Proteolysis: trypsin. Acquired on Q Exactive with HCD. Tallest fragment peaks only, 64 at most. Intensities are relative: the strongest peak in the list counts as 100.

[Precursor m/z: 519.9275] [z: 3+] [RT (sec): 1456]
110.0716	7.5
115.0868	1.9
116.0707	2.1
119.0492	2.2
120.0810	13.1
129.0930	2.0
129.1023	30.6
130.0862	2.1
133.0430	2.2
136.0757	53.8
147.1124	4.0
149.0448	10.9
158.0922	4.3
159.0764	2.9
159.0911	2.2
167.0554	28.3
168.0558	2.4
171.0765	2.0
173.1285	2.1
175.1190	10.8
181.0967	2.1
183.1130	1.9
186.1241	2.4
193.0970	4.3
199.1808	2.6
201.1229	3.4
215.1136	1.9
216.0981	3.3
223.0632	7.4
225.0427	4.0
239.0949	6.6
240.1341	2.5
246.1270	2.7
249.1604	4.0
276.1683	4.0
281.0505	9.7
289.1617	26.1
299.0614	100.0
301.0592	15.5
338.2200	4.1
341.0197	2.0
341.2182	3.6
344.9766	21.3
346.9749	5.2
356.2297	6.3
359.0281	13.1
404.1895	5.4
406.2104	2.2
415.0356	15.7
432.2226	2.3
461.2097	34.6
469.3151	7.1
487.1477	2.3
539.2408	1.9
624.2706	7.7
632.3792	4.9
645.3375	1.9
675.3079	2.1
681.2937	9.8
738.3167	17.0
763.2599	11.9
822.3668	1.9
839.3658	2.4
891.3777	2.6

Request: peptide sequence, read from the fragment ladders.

With m/z 519.9275 and charge 3+, the precursor has a neutral mass of 1556.761 Da.

y series, read from the C-terminus, starting from water plus a proton (19.018):
y1 175.1190: +156.1012 = R
y ion 289.1617: +114.0427 = maybe N, or G + G
y ion 404.1895: +115.0278 = D
y ion 461.2097: +57.0202 = G
y ion 624.2706: +163.0609 = Y
y ion 681.2937: +57.0231 = G
y ion 738.3167: +57.0230 = G
y ion 839.3658: +101.0491 = T
MH+ minus the last y ion: 718.40 = a gap that this step does not resolve

b series, N-terminal residue first, counted from a proton (1.007):
b ion 356.2297: +355.2224 = a gap that this step does not resolve
b ion 469.3151: +113.0854 = L/I
b ion 632.3792: +163.0641 = Y

From b 632.3792, y 839.3658 and the neutral mass: 87.03 = S

That gives [355.2224 Da]LYSTGGYGD[114.0427 Da]R; these steps do not settle the rest. L = Leu or Ile.

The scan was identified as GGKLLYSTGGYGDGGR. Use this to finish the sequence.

355.2224 Da is GGKL, whose residues add up to 355.222.
114.0427 Da is GG, whose residues add up to 114.043.
Whole peptide: calculated 1556.758 Da, measured 1556.761.

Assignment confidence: 0.99
Peaks accounted for: 175.1190 (y1 +R) | 289.1617 (y3 +GG) | 404.1895 (y4 +D) | 461.2097 (y5 +G) | 624.2706 (y6 +Y) | 681.2937 (y7 +G) | 738.3167 (y8 +G) | 839.3658 (y9 +T) | 356.2297 (b4) | 469.3151 (b5 +L) | 632.3792 (b6 +Y) | 158.0922 (y1-17) | 215.1136 (y2-17) | 338.2200 (b4-18) | 216.0981 (internal TGG) | 136.0757 (imm. Y)